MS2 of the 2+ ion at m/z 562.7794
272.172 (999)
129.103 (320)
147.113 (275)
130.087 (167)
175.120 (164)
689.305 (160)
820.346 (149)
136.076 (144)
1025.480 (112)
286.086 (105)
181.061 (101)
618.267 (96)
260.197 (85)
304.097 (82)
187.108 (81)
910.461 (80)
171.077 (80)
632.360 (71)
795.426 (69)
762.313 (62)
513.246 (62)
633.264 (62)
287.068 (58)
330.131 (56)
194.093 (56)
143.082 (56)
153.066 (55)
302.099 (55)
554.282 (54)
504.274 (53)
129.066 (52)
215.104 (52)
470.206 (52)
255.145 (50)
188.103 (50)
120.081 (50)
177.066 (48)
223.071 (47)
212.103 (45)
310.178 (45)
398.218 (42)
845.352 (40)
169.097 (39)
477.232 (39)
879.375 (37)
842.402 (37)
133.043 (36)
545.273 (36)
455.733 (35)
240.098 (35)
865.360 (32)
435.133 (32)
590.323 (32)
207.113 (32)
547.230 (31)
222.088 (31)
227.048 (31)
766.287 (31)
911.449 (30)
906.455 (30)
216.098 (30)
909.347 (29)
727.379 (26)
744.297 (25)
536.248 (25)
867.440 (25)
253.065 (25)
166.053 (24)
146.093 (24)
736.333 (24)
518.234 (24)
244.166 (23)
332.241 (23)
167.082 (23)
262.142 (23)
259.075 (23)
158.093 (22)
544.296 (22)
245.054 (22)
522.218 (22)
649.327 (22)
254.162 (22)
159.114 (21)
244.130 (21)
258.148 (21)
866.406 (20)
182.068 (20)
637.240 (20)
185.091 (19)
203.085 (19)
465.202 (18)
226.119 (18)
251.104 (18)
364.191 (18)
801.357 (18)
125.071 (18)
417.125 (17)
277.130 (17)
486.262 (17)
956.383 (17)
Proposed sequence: VDDYKDELK (very high, 99%)
Monoisotopic mass: 1123.5397 Da | Explained intensity: 30% | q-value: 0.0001 | Protein's organism: Bombyx mori | Precursor neutral mass: 1123.544 Da | Residues whose order the peaks leave open: D6-E7
Explained peaks: 129.103 is y1-H2O; 130.087 is y1-NH3; 136.076 is imm Y; 147.113 is y1; 187.108 is a2; 215.104 is b2; 260.197 is y2; 330.131 is b3; 398.218 is y6++; 455.733 is y7++; 486.262 is y4-H2O; 504.274 is y4; 513.246 is y8++; 522.218 is int. DDYK; 632.360 is y5; 795.426 is y6; 865.360 is b7; 910.461 is y7; 1025.480 is y8

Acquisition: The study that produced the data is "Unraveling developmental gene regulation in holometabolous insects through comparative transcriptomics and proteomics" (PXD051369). The sample was obtained from Bombyx mori. Experimental condition: material: whole animal; time: pupa, day 3 post-pupation; stage: pupa. Enzyme used for proteolysis: trypsin. The mass spectrometer used was Orbitrap Exploris 480, with HCD as the fragmentation method.